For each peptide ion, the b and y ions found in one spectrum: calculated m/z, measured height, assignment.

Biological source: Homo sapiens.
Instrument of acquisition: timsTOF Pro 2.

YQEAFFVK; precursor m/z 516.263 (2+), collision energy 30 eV
246.181 / 0.616 y2
292.129 / 0.178 b2
393.250 / 0.575 y3
540.318 / 1.000 y4
611.355 / 0.164 y5
740.398 / 0.356 y6
868.456 / 0.151 y7

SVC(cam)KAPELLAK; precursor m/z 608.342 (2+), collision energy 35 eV
331.234 / 1.000 y3
347.138 / 0.185 b3
444.318 / 0.339 y4
475.233 / 0.218 b4
546.270 / 0.573 b5
573.361 / 0.234 y5
670.413 / 0.524 y6
741.451 / 0.314 y7
772.366 / 0.185 b7
869.545 / 0.282 y8
885.450 / 0.500 b8
1029.576 / 0.242 y9

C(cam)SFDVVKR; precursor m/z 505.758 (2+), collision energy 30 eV
248.070 / 0.185 b2
303.214 / 0.150 y2
395.138 / 0.075 b3
402.282 / 0.572 y3
501.351 / 0.434 y4
510.165 / 0.075 b4
616.378 / 1.000 y5
763.446 / 0.786 y6
850.478 / 0.168 y7

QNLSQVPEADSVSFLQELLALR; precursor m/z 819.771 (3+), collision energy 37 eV
359.240 / 0.235 y3
472.324 / 0.412 y4
670.352 / 0.259 b6
842.509 / 0.812 y7
894.481 / 1.000 y16^2+
1189.694 / 0.329 y10

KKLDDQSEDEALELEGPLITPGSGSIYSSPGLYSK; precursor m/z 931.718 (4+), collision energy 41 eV
397.208 / 0.475 y3
530.251 / 0.672 b9^2+
567.314 / 0.164 y5
664.366 / 0.803 y6
686.833 / 0.328 b12^2+
750.372 / 0.164 y15^2+
751.398 / 0.328 y7
800.896 / 0.853 y16^2+
807.896 / 0.853 b14^2+
838.430 / 0.623 y8
872.418 / 0.344 b15^2+
1001.494 / 0.475 y9
1062.539 / 1.000 b19^2+
1113.063 / 0.164 b20^2+
1114.578 / 0.606 y10
1188.538 / 0.639 b10
1345.663 / 0.475 y13

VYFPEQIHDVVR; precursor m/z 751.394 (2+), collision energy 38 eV
263.139 / 0.534 b2
373.256 / 0.220 y3
410.207 / 0.339 b3
488.283 / 0.619 y4
625.342 / 0.695 y5
636.303 / 0.305 b5
738.426 / 0.415 y6
866.484 / 0.644 y7
1092.580 / 1.000 y9
1129.531 / 0.102 b9
1239.648 / 0.432 y10
1327.668 / 0.313 b11
1402.711 / 0.102 y11